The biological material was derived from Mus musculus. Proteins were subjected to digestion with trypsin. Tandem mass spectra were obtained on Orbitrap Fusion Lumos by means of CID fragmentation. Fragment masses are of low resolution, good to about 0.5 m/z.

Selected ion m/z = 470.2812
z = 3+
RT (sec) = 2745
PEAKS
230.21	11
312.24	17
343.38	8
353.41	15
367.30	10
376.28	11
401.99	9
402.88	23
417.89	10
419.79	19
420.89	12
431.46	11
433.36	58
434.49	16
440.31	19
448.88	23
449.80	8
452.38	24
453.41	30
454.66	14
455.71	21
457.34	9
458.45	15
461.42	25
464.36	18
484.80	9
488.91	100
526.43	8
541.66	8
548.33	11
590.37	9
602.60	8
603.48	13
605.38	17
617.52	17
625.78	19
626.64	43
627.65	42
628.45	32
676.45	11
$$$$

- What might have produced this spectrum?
  #1 [TMT6plex]-RTFVAGDGK[TMT6plex] - 99%

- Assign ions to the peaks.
  376.28 is y1, 433.36 is y2, 548.33 is y3, 605.38 is y4, 676.45 is y5, 367.30 is b4^2, 402.88 is b5^2, 431.46 is b6^2, 488.91 is b7^2, 434.49 is y2 isotope